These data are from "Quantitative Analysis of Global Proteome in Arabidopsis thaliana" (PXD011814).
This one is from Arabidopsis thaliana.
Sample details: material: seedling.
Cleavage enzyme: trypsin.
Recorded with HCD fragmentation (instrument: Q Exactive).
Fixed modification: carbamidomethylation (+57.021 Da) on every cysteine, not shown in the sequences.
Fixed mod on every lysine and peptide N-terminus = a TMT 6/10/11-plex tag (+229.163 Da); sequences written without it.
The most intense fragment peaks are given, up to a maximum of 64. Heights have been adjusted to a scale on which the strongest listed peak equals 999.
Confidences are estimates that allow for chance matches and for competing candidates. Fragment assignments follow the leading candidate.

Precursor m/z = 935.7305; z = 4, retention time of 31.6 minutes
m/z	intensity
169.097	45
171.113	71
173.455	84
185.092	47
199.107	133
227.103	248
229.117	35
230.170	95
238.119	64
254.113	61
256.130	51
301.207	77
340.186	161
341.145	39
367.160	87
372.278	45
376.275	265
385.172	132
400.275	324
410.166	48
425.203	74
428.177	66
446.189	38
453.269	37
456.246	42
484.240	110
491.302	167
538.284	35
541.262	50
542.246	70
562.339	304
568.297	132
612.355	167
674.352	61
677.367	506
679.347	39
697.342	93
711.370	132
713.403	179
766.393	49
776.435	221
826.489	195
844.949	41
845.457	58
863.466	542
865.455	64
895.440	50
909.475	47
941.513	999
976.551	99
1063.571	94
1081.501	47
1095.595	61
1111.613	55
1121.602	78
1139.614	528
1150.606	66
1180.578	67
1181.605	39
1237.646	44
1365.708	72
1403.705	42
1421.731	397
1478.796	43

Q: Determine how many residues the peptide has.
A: Number of residues: 32.

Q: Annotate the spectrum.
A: 376.275 (y1 +K), 491.302 (y2 +D), 562.339 (y3 +A), 677.367 (y4 +D), 776.435 (y5 +V), 863.466 (y6 +S), 976.551 (y7 +I), 1150.606 (y9 +SS), 1237.646 (y10 +S), 1421.731 (y12 +PS), 711.370 (y12++), 301.207 (b1 +A), 400.275 (b2 +V), 612.355 (b4 +PD), 713.403 (b5 +T), 826.489 (b6 +L), 941.513 (b7 +D), 1139.614 (b9 +PT), 1365.708 (b11 +PE), 1478.796 (b12 +I), 845.457 (y6-H2O), 1121.602 (b9-H2O), 372.278 (a2), 1111.613 (a9), 169.097 (internal PA), 171.113 (internal PT-CO), 185.092 (internal PS), 199.107 (internal PT), 227.103 (internal PE), 229.117 (internal LD), 238.119 (internal PAS-H2O), 256.130 (internal PAS), 340.186 (internal PEI), 385.172 (internal EPAS), 425.203 (internal PTPE), 446.189 (internal PSSSS), 453.269 (internal PEIL), 484.240 (internal PASEV), 538.284 (internal PTPEI), 542.246 (internal PDTLD), 568.297 (internal PEILD), 697.342 (internal PEILDE), 230.170 (intact tag)

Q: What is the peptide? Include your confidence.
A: AVPDTLDPTPEILDEPASEVPSSSSISVDADK
Conf.: 99%
Competing matches: none

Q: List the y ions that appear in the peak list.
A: y1, y2, y3, y4, y5, y6, y7, y9, y10 and y12.

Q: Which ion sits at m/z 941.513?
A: What appears at m/z 941.513 is b7, namely the first 7 residues (AVPDTLD), charge 1+.

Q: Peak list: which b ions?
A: b1, b2, b4, b5, b6, b7, b9, b11 and b12.

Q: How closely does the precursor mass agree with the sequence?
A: Computed m/z 935.7318, giving -1.4 ppm error.